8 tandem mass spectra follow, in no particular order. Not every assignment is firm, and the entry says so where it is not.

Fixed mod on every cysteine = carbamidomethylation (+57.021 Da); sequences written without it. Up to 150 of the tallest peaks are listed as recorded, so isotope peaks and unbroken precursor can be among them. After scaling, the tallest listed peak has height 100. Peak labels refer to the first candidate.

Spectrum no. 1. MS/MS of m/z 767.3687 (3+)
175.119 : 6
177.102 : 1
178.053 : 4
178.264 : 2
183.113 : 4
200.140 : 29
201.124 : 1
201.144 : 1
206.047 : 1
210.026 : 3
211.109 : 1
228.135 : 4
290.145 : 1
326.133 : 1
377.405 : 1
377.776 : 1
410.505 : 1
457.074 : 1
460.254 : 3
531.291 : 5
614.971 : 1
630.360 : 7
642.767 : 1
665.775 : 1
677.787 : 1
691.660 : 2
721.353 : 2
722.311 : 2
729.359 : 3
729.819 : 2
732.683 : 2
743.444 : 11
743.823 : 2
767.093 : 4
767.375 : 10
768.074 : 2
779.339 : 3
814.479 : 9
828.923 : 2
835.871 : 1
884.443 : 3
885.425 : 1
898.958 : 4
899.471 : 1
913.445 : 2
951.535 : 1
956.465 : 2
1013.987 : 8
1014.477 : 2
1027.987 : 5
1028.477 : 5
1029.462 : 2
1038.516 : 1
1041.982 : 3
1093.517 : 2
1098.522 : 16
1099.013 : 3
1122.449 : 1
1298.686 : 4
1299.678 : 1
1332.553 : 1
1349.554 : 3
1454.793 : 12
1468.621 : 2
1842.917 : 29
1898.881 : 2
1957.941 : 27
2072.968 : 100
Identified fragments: y(1) (175.119), y(2) (290.145), y(4) (460.254), y(5) (531.291), y(6) (630.360), y(7) (743.444), y(8) (814.479), y(9) (951.535), y(12) (1298.686), y(13) (1454.793), y(15) 2+ (828.923), y(17) (1842.917), y(18) (1957.941), y(19) (2072.968), y(19) 3+ (691.660), y(20) 2+ (1093.517), y(20) 3+ (729.359), b(2) (228.135), b(12) (1349.554), b(13) 2+ (743.823), b(14) 2+ (779.339), b(15) 2+ (835.871), b(16) 2+ (885.425), y(16)-H2O 2+ (884.443), y(17)-NH3 2+ (913.445), y(19)-H2O 2+ (1027.987), b(2)-NH3 (211.109), b(3)-NH3 (326.133), b(12)-NH3 (1332.553), b(13)-H2O (1468.621), a(2) (200.140), parent 3+ (767.375), a(2) iso1 (201.144)
Assignment: NIDDGT[+27.9949]SDRPYSHALVAGIDR
Conf.: more likely than not, 80%
Other candidates: NIDDGTS[+27.9949]DRPYSHALVAGIDR (less likely, 10%)
The site of the modification is ambiguous.
Organism: Mus musculus

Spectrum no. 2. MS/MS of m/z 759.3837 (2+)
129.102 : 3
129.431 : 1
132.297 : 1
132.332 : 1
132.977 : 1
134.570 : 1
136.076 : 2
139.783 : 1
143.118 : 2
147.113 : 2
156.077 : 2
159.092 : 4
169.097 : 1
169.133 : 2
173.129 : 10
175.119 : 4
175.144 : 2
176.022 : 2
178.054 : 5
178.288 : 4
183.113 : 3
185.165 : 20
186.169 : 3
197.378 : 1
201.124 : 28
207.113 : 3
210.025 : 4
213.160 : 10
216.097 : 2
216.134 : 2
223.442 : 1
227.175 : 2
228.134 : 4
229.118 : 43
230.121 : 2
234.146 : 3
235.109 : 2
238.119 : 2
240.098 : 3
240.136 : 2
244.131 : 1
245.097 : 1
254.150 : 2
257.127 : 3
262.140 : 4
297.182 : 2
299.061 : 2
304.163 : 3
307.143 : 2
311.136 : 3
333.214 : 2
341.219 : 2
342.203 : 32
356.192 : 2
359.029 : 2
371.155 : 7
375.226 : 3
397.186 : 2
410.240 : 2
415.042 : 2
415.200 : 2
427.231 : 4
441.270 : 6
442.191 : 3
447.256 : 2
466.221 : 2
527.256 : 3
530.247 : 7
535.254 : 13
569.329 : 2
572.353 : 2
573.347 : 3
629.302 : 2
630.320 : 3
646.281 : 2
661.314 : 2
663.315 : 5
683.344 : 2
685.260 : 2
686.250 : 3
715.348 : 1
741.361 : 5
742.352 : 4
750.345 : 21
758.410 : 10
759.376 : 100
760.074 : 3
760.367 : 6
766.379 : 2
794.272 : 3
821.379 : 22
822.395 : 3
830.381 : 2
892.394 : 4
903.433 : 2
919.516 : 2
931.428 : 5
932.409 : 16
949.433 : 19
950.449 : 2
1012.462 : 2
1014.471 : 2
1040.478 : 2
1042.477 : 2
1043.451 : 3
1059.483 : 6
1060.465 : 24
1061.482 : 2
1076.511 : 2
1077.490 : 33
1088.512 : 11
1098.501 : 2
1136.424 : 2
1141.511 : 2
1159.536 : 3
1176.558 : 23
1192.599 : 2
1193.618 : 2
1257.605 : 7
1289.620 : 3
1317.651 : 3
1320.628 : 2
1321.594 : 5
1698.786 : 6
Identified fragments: y(1) (147.113), y(2) (262.140), y(3) (375.226), y(4) (535.254), y(5) (663.315), y(6) (750.345), y(7) (821.379), y(8) (949.433), y(9) (1077.490), y(10) (1176.558), b(2) (229.118), b(3) (342.203), b(4) (441.270), b(5) (569.329), y(1)-H2O (129.102), y(2)-H2O (244.131), y(5)-NH3 (646.281), y(8)-H2O (931.428), y(8)-NH3 (932.409), y(8)-H2O 2+ (466.221), y(9)-H2O (1059.483), y(9)-NH3 (1060.465), y(9)-H2O 2+ (530.247), y(10)-NH3 (1159.536), a(2) (201.124), LV-CO internal (185.165), LV internal (213.160), SQ internal (216.097), LL internal (227.175), VQ internal (228.134), QQ internal (257.127), LVQ internal (341.219), VQQ internal (356.192), VQQA internal (427.231), LV-CO internal iso1 (186.169), b(2) iso1 (230.121)
Assignment: DLLVQQASQCLS[+27.9949]K
Conf.: more likely than not, 80%
Other candidates: none

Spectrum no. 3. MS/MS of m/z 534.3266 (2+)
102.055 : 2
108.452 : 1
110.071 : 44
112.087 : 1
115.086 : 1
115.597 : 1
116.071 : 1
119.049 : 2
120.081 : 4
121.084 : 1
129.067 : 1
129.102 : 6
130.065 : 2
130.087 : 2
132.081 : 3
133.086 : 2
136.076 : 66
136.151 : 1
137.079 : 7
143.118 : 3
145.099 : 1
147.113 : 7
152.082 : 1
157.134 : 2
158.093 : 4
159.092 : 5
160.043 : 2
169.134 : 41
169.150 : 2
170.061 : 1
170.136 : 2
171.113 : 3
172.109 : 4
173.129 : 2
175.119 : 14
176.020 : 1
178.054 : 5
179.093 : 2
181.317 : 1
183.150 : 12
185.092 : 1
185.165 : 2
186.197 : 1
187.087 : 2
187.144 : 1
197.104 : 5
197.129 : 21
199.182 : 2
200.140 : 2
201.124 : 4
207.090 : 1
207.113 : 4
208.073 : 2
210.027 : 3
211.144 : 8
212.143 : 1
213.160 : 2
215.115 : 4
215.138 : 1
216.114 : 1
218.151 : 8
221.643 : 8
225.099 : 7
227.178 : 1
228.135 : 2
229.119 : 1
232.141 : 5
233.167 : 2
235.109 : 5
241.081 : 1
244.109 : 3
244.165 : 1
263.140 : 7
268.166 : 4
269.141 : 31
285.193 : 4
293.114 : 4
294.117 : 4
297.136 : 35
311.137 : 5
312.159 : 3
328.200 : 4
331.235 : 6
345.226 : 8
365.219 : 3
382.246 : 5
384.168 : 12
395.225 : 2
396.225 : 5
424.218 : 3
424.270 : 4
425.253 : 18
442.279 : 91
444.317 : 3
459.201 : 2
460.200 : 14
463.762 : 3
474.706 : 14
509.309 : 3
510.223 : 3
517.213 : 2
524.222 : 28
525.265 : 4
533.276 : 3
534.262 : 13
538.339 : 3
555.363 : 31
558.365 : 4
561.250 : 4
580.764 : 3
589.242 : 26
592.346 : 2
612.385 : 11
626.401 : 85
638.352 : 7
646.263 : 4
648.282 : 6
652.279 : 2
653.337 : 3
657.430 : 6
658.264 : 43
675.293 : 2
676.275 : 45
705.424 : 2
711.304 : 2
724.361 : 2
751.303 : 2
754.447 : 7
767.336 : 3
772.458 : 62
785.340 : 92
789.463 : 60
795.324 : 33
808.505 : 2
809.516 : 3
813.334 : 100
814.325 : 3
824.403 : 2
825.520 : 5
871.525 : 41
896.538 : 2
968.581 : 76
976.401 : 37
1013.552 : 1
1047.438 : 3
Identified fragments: y(1) (147.113), y(2) (218.151), y(3) (331.235), y(4) (444.317), y(5) (558.365), y(6) (657.430), y(7) (772.458), y(8) (871.525), y(9) (968.581), b(2) (197.129), y(1)-H2O (129.102), y(1)-NH3 (130.087), y(2)-H2O (200.140), y(2)-NH3 (201.124), y(7)-H2O (754.447), a(2) (169.134), a(2) iso1 (170.136)
Assignment: VPVS[+27.9949]VNLLAK
Conf.: highly likely, 90%
Other candidates: none
Mods: formylation on S4; Intensity explained: 19%; Organism: Mus musculus

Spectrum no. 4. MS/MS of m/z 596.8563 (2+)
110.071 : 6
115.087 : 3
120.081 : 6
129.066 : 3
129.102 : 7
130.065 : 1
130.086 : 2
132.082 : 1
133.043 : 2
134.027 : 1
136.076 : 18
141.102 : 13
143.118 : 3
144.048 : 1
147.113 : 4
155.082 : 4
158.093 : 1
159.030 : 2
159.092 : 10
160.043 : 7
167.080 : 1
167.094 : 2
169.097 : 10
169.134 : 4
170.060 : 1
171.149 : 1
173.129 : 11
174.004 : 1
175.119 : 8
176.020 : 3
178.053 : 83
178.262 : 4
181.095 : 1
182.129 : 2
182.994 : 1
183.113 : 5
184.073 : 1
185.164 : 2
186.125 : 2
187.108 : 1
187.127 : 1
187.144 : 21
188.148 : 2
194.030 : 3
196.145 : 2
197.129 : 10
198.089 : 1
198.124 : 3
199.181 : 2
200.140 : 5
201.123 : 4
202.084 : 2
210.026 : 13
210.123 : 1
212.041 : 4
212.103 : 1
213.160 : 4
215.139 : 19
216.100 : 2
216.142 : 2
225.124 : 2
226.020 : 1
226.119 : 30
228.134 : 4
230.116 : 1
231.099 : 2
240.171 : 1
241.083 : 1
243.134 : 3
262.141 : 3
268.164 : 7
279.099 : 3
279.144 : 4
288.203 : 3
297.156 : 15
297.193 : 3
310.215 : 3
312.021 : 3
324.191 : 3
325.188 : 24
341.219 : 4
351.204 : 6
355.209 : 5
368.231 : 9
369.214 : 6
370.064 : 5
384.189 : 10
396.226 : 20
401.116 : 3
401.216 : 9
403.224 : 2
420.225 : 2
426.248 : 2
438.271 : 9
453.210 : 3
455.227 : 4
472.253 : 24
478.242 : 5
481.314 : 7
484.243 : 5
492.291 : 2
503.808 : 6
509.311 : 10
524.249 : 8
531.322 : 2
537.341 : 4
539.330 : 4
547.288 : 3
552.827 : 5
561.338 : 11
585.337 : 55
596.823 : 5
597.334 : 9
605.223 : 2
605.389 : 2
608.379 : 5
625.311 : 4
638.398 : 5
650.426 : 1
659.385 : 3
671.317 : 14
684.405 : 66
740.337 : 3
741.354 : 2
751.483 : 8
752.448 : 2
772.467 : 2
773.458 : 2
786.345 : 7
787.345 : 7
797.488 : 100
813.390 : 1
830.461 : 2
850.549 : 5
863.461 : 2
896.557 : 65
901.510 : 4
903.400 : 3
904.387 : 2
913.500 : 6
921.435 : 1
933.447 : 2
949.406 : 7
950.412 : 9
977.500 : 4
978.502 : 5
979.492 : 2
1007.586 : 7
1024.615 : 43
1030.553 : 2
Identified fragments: y(1) (175.119), y(3) (401.216), y(4) (472.253), y(5) (585.337), y(6) (684.405), y(7) (797.488), y(8) (896.557), y(9) (1024.615), y(10) 2+ (561.338), b(2) (169.097), b(3) (297.156), b(4) (396.226), b(5) (509.311), b(6) (608.379), y(1)-NH3 (158.093), y(3)-NH3 (384.189), y(4)-NH3 (455.227), y(9)-NH3 (1007.586), y(9)-H2O 2+ (503.808), y(10)-NH3 2+ (552.827), b(3)-H2O (279.144), a(2) (141.102), a(4) (368.231), a(5) (481.314), VL-CO internal (185.164), PQ-CO internal (198.124), QV-CO internal (200.140), VL internal (213.160), PQ internal (226.119), QV internal (228.134), PQV internal (325.188), QVL internal (341.219), PQVL internal (438.271), PQVLV internal (537.341), PQVLVL internal (650.426)
Assignment: APQVLVLAPT[+27.9949]R
Conf.: highly likely, 90%
Other candidates: none
Mods: formylation on T10; Intensity explained: 53%; Organism: Mus musculus

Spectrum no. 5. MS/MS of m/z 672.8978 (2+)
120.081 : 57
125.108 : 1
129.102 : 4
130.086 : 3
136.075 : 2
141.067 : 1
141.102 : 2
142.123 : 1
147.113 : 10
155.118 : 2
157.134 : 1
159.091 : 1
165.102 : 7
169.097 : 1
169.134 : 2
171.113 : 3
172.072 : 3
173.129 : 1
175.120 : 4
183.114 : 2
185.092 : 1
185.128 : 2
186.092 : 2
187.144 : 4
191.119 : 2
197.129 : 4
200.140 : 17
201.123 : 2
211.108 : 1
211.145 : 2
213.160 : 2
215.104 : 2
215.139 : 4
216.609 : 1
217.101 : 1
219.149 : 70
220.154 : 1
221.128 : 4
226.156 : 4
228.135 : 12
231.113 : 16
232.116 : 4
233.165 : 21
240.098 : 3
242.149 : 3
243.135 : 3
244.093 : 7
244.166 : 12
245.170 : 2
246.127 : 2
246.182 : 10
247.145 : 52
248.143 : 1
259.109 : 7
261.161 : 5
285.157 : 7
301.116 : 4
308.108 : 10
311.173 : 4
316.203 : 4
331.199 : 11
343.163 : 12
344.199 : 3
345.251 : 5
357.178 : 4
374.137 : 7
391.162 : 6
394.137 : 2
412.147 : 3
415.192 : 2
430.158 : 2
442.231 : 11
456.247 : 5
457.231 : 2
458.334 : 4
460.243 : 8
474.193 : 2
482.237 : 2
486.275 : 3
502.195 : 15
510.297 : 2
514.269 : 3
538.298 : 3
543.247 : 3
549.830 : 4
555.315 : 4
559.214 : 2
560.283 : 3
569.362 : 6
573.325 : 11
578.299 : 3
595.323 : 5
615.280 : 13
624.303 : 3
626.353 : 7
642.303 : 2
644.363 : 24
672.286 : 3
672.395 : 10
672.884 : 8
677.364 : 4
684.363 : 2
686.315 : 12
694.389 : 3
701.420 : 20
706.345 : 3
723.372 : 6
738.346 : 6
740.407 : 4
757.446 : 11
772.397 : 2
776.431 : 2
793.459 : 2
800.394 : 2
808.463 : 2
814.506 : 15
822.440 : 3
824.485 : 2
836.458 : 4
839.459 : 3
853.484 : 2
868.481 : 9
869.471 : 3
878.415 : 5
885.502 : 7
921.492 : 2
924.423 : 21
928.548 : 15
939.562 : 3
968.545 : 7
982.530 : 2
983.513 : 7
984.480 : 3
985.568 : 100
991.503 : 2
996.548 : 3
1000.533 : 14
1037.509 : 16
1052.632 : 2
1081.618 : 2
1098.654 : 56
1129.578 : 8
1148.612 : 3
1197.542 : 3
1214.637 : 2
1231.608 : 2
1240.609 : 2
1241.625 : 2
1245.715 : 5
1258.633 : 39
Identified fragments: y(1) (147.113), y(2) (246.182), y(3) (345.251), y(4) (458.334), y(6) (701.420), y(7) (814.506), y(8) (928.548), y(9) (985.568), y(10) (1098.654), y(10) 2+ (549.830), y(11) (1245.715), b(2) (247.145), y(1)-H2O (129.102), y(1)-NH3 (130.086), y(5)-H2O (569.362), y(9)-NH3 (968.545), b(5)-NH3 (514.269), b(7)-H2O (740.407), b(9)-H2O (982.530), b(9)-NH3 (983.513), a(2) (219.149), IG internal (171.113), GN internal (172.072), NL-CO internal (200.140), LV internal (213.160), T[+27.9949]L-CO internal (215.139), NL internal (228.135), FI-CO internal (233.165), T[+27.9949]L internal (243.135), NT[+27.9949] internal (244.093), FI internal (261.161), IGN internal (285.157), LNT[+27.9949] internal (357.178), NT[+27.9949]LV internal (456.247), imm. F (120.081), a(2) iso1 (220.154)
Assignment: VFIGNLNT[+27.9949]LVVK
Conf.: highly likely, 90%
Other candidates: none
Mods: formylation on T8; Intensity explained: 50%; Organism: Mus musculus

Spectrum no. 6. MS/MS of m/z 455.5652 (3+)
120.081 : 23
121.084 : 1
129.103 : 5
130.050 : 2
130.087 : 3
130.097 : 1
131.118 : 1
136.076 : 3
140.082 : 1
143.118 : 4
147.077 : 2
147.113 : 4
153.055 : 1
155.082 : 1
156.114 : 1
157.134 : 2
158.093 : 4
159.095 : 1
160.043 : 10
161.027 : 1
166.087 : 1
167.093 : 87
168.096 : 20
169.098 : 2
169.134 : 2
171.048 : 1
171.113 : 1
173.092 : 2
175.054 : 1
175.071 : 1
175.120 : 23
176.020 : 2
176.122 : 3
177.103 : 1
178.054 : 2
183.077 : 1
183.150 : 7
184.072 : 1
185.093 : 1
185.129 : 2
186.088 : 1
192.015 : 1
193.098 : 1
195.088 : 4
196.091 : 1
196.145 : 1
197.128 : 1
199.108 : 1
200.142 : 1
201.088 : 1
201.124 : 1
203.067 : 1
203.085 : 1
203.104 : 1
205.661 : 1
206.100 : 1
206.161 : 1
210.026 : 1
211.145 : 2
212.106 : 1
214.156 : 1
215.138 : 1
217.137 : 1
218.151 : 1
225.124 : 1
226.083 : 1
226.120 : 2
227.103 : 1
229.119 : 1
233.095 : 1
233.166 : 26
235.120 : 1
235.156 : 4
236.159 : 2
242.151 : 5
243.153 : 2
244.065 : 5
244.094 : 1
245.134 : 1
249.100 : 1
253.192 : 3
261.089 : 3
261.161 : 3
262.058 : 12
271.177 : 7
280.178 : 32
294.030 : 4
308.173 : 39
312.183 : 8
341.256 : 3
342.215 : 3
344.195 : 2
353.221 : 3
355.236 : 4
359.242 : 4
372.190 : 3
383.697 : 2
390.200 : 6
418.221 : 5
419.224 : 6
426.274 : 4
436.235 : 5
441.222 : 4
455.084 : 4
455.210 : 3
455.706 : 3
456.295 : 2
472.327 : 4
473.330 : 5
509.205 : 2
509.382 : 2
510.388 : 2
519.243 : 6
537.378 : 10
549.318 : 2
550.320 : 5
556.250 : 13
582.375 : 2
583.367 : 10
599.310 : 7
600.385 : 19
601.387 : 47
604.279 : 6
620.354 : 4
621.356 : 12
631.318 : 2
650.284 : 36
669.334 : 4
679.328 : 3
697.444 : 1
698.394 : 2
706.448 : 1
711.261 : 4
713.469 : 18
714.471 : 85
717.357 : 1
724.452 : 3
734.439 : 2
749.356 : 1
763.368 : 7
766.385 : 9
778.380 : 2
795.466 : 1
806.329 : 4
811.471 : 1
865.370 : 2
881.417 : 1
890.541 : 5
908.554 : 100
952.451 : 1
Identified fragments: y(1) (175.120), y(3) (441.222), y(4) (556.250), y(5) (669.334), y(6) (766.385), y(6) 2+ (383.697), y(7) (881.417), y(8) (952.451), b(2) (211.145), b(6) (599.310), y(1)-NH3 (158.093), y(3)-H2O 2+ (212.106), y(6)-NH3 (749.356), a(2) (183.150), y(1)-NH3 iso1 (159.095), y(1) iso1 (176.122)
Assignment: PLTTADPIDEHR
Conf.: more likely than not, 80%
Other candidates: none

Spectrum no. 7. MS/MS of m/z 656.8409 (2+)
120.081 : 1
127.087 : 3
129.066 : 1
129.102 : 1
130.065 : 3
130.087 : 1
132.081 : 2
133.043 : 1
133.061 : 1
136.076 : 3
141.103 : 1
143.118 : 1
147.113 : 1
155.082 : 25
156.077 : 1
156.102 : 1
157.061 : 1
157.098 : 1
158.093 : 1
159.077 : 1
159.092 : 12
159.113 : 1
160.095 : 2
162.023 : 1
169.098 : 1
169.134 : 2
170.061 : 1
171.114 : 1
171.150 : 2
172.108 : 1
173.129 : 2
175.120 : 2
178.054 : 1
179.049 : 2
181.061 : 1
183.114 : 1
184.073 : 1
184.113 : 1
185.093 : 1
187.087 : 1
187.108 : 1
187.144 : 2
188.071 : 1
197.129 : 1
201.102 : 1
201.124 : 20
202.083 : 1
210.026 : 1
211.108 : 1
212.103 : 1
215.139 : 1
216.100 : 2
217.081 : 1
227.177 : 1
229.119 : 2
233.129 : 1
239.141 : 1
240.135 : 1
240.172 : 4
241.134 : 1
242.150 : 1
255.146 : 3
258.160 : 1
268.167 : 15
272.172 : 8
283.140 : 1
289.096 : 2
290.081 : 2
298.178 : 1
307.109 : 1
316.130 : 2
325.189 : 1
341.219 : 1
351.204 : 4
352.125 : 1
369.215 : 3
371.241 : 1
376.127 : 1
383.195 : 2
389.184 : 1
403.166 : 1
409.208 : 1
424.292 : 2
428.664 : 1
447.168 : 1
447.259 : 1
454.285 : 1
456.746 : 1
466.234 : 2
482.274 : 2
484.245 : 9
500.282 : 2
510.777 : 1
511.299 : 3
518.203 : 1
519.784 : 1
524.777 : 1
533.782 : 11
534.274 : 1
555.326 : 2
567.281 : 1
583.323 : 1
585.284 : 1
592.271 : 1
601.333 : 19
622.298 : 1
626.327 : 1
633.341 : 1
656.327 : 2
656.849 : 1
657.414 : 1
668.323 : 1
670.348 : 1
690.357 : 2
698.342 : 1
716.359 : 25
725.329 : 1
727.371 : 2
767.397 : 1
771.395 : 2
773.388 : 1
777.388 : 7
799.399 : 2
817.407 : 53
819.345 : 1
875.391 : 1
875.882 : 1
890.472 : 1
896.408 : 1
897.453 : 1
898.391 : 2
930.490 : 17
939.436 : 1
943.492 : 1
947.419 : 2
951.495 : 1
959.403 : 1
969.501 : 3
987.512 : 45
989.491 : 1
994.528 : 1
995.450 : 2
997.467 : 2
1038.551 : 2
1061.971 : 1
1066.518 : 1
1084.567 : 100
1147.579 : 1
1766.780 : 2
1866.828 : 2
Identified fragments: y(1) (175.120), y(2) (272.172), y(3) (371.241), y(4) (500.282), y(5) (601.333), y(6) (716.359), y(7) (817.407), y(7) 2+ (409.208), y(8) (930.490), y(9) (987.512), y(10) (1084.567), b(2) (229.119), b(4) (383.195), y(1)-NH3 (158.093), y(2)-NH3 (255.146), y(4)-H2O (482.274), y(5)-H2O (583.323), y(6)-H2O (698.342), y(7)-H2O (799.399), y(8)-H2O 2+ (456.746), y(9)-H2O (969.501), y(10)-H2O 2+ (533.782), y(10)-NH3 2+ (534.274), b(2)-H2O (211.108), a(2) (201.124), a(3) (298.178), PG-CO internal (127.087), GL-CO internal (143.118), PG internal (155.082), VP-CO internal (169.134), GL internal (171.114), LT-CO internal (187.144), VP internal (197.129), LT internal (215.139), TD internal (217.081), IPG internal (268.167), PGLT internal (369.215), PGLTD internal (484.245)
Assignment: DIPGLTDTT[+27.9949]VPR
Conf.: highly likely, 90%
Other candidates: none
Mods: formylation on T9; Intensity explained: 72%; Organism: Mus musculus

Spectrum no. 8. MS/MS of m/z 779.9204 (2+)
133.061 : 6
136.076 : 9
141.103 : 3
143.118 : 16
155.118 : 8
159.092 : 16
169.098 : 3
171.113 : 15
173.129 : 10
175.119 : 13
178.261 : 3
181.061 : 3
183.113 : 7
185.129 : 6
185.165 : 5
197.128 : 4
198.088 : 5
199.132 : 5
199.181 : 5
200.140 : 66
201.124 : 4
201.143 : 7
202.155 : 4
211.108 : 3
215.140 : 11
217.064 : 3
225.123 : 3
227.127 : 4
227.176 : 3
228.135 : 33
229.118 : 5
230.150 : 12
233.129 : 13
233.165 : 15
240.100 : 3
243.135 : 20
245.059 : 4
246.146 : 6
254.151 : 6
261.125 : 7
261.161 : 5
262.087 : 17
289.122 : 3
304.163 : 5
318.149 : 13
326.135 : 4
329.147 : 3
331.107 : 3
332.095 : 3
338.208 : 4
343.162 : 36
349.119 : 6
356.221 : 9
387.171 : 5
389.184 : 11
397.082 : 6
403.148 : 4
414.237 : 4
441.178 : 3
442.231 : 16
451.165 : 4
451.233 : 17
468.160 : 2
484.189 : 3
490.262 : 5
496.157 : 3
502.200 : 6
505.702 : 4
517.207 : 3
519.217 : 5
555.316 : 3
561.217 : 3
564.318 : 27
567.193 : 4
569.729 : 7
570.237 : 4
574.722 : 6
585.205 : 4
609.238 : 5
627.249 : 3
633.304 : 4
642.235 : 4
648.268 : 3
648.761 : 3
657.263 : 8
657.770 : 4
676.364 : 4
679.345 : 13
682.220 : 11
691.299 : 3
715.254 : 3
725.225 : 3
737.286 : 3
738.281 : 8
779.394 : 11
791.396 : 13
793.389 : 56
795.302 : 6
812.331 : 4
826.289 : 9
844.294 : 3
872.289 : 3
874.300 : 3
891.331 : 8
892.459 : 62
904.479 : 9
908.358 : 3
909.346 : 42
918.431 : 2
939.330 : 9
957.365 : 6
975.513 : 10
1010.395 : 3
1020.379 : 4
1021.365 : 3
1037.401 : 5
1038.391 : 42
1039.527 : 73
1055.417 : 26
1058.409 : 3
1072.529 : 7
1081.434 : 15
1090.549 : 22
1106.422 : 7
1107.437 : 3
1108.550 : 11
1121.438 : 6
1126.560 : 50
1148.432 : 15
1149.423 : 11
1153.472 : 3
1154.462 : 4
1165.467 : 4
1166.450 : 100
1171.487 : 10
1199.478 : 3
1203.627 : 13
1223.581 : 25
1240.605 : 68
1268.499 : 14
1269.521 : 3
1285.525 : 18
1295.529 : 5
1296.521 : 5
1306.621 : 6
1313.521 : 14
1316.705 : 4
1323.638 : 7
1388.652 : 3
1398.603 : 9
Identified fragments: y(5) (490.262), y(7) (676.364), y(8) (791.396), y(9) (904.479), y(10) (975.513), y(11) (1090.549), y(12) (1203.627), y(13) (1316.705), b(2) (243.135), b(3) (356.221), y(11)-H2O (1072.529), b(2)-H2O (225.123), b(3)-H2O (338.208), a(2) (215.140)
Assignment: ELLLS[+27.9949]AIDSVNAASK
Conf.: about even, 40%
Other candidates: none

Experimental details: The specimen is from Mus musculus. Digestion: trypsin. The spectra were recorded on Orbitrap Fusion Lumos. Multiply charged fragments may be listed at their singly charged m/z, since the data were charge-deconvoluted.